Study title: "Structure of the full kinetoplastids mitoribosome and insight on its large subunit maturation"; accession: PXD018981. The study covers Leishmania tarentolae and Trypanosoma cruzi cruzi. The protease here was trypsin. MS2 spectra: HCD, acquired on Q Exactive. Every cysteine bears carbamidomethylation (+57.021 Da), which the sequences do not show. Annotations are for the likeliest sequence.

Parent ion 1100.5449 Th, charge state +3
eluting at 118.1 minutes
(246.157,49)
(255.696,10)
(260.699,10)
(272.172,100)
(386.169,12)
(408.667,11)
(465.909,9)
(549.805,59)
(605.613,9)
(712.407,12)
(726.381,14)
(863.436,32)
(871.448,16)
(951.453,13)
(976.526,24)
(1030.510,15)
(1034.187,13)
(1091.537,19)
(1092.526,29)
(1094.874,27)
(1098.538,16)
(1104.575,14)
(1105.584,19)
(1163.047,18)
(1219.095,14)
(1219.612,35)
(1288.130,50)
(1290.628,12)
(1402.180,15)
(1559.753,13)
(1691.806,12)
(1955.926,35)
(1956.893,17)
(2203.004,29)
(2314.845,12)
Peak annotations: 712.407: y6; 549.805: y9++; 871.448: y15++; 1098.538: y19++; 1219.095: y21++; 386.169: b5; 726.381: b8; 863.436: b9; 976.526: b10; 1104.575: b11; 1092.526: b21-H2O++; 1094.874: precursor-NH3+++; 1105.584: b11 iso1
Rank 1: AEGGALNLHLQHAMDELNTADTREHILSSR (high)
Mods: none
Monoisotopic mass: 3298.6113 Da
Precursor error: +0.5 ppm
Cleavages seen: 8 of 29
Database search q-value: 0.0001
Protein: Uncharacterized protein (LtaPh_2719700, A0A640KKQ5)
Taxon: Leishmania tarentolae
Observed mass: 3298.613 Da
Residues whose order the peaks leave open: A1-A5, L6-L8, H12-D15, E16-D21, T22-E24, H25-R30